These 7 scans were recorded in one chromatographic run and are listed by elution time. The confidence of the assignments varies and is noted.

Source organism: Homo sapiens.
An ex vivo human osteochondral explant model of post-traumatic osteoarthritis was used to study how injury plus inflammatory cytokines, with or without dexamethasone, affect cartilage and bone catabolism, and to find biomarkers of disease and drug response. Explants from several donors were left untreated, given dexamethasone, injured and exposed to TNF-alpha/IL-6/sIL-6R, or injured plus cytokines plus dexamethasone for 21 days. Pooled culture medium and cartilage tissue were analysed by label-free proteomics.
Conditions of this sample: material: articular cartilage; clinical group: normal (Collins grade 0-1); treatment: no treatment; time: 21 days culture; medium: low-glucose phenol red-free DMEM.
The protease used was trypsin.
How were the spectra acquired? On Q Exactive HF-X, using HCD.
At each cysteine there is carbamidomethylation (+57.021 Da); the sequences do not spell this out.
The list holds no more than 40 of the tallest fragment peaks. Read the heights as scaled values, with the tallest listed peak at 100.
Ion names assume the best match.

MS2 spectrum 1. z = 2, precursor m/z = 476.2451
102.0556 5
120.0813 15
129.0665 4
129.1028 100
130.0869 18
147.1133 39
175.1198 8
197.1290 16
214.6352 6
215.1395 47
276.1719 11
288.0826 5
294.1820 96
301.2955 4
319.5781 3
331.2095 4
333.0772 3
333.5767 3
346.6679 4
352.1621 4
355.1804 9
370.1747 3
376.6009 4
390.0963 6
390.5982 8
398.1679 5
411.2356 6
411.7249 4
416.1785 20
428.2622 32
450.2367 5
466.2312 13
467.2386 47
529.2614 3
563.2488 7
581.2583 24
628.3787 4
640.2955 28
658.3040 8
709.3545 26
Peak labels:
y_1 +K	147.1133
y_2 +F	294.1820
y_4 +GD	466.2312
y_5 +D	581.2583
y_6 +K	709.3545
y_6^2+	355.1804
y_7^2+ +I	411.7249
b_6	658.3040
y_1-H2O	129.1028
y_1-NH3	130.0869
y_2-H2O	276.1719
y_5-H2O	563.2488
y_6-NH3^2+	346.6679
b_6-H2O	640.2955
a_1	102.0556
a_2	215.1395
p-H2O^2+	467.2386
internal DGD	288.0826
internal KDGD	416.1785
immonium F	120.0813
Leading candidate: EIKDGDFK (confidence 99%)
Chemical formula: C42H66N10O15 | Residues the ladder does not order: G5-D6

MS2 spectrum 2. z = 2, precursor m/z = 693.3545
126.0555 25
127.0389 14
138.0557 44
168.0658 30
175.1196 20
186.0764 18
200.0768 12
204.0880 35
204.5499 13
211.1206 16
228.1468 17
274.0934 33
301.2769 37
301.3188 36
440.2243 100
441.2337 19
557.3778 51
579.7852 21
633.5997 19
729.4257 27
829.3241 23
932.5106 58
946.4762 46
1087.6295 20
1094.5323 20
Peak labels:
y_1 +R	175.1196
y_5	557.3778
y_7 +GN[+0.9840]	729.4257
y_9 +CG	946.4762
y_11^2+ +PN[+0.9840]	579.7852
b_2 +AR	228.1468
b_4 +PN[+0.9840]	440.2243
b_8	829.3241
b_2-NH3	211.1206
Leading candidate: ARPN[+0.9840]CGGN[+0.9840]LLGVR (confidence 80%)

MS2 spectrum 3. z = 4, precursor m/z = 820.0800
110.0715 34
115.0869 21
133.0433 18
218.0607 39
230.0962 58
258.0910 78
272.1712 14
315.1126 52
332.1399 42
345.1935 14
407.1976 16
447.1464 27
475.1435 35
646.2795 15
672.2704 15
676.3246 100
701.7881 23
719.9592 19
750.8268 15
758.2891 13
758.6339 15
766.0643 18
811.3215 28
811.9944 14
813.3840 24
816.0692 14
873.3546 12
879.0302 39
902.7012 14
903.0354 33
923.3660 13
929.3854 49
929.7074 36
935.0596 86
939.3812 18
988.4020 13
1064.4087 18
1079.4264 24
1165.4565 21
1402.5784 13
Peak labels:
y_2 +PR	272.1712
y_5 +PCF	676.3246
y_6 +H	813.3840
y_6^2+	407.1976
y_12^2+	750.8268
y_18^2+	1079.4264
y_18^3+	719.9592
y_19^3+ +N[+0.9840]	758.2891
y_20^2+ +G	1165.4565
y_23^3+ +GFT	879.0302
y_24^3+ +A	902.7012
y_25^3+ +P	935.0596
y_26^3+ +C	988.4020
b_2 +CG	218.0607
b_3 +P	315.1126
b_4 +C	475.1435
a_1	133.0433
a_4	447.1464
internal PC-CO	230.0962
internal PC	258.0910
immonium H	110.0715
y_24^3+ isotope	903.0354
Leading candidate: CGPCPAGFTGN[+0.9840]GSHCTDVNECNAHPCFPR (confidence 35%); or CGPCPAGFTGNGSHCTDVN[+0.9840]ECNAHPCFPR (confidence 30%); or CGPCPAGFTGNGSHCTDVNECN[+0.9840]AHPCFPR (confidence 25%)

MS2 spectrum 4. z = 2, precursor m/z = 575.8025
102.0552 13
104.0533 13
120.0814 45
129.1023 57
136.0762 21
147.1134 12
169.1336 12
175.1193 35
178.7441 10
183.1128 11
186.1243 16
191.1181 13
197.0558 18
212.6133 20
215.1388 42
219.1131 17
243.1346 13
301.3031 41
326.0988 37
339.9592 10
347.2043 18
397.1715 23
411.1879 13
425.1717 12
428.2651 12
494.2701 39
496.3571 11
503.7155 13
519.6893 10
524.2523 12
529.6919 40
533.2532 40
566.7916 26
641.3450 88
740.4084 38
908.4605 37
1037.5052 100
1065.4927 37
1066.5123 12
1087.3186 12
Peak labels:
y_1 +R	175.1193
y_3 +AT	347.2043
y_4 +F	494.2701
y_5 +F	641.3450
y_6 +V	740.4084
y_8 +GE[-18.0106]	908.4605
y_9 +E	1037.5052
b_2 +LE	243.1346
b_4 +GE[-18.0106]	411.1879
a_2	215.1388
p-H2O^2+	566.7916
internal FA-CO	191.1181
internal FA	219.1131
internal EGE[-18.0106]V	397.1715
immonium E	102.0552
immonium F	120.0814
Leading candidate: LEGE[-18.0106]VFFATR (confidence 90%)
Chemical formula: C54H79N13O15 | Residues the ladder does not order: G3-E4, A8-T9

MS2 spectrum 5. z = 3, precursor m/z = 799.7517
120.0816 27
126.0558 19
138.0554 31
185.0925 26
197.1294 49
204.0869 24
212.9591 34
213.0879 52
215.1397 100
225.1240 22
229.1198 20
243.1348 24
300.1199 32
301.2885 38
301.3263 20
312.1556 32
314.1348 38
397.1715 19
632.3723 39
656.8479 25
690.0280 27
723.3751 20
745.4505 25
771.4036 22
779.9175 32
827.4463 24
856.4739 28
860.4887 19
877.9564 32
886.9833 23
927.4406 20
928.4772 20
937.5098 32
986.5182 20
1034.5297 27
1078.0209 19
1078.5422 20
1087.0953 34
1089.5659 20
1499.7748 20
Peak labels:
y_5	632.3723
y_6 +I	745.4505
y_7 +D	860.4887
y_11^2+	656.8479
y_14^2+ +LLD	827.4463
y_15^2+ +T	877.9564
y_16^2+ +T	928.4772
y_18^2+ +PD	1034.5297
y_18^3+	690.0280
b_2 +EI	243.1348
b_2-H2O	225.1240
b_3-H2O	312.1556
a_2	215.1397
internal SPD	300.1199
internal PDT	314.1348
Leading candidate: EISPDTTLLDLQN[-17.0265]NDISELRK (confidence 15%); or EISPDTTLLDLQNN[-17.0265]DISELRK (confidence 15%); or EISPDTTLLDLQ[-17.0265]NNDISELRK (confidence 10%)

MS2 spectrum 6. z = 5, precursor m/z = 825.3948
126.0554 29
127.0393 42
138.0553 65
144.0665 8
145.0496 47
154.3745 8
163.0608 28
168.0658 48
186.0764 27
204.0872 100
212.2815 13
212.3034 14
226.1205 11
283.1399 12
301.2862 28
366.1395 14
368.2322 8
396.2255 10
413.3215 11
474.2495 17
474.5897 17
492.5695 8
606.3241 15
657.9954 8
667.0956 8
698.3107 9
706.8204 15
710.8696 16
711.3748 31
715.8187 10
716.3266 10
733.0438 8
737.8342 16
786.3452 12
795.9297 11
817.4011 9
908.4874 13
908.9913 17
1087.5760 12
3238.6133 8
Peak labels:
y_13^3+	492.5695
y_15^2+ +AS	817.4011
b_3 +GPQ	283.1399
b_4 +L	396.2255
b_13^2+	716.3266
a_4	368.2322
Leading candidate: GPQLFHM[+15.9949]DPSGTFVQCDARAIGSASEGAQSSLQEVYHK via the M+1 peak (confidence 40%); or GPQLFHMDP[+15.9949]SGTFVQCDARAIGSASEGAQSSLQEVYHK via the M+1 peak (confidence 15%)

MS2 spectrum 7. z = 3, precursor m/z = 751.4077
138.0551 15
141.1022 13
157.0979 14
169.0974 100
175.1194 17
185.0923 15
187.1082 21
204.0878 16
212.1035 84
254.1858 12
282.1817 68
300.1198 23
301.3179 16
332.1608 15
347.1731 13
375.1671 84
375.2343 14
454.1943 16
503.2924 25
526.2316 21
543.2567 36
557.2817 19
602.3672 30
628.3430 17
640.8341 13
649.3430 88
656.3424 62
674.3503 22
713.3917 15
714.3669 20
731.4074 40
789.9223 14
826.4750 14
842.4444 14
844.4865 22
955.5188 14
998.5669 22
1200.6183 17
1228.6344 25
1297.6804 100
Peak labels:
y_1 +R	175.1194
y_3 +SL	375.2343
y_4 +Q	503.2924
y_5 +V	602.3672
y_6 +E	731.4074
y_7 +L	844.4865
y_9 +AT[-18.0106]	998.5669
y_11 +SD	1200.6183
y_12 +P	1297.6804
y_12^2+	649.3430
y_15^2+ +PAI	789.9223
b_2 +VS	187.1082
b_6	674.3503
b_8 +PA	842.4444
b_9 +I	955.5188
y_6-H2O	713.3917
y_6-NH3	714.3669
y_7-H2O	826.4750
y_12-NH3^2+	640.8341
b_2-H2O	169.0974
b_3-H2O	282.1817
b_6-H2O	656.3424
internal PS-CO	157.0979
internal PS	185.0923
internal PN	212.1035
internal PSD	300.1198
internal YPA	332.1608
internal PNY	375.1671
internal PSDAT[-18.0106]	454.1943
internal PNYPA	543.2567
Leading candidate: VSLPNYPAIPSDAT[-18.0106]LEVQSLR (confidence 80%)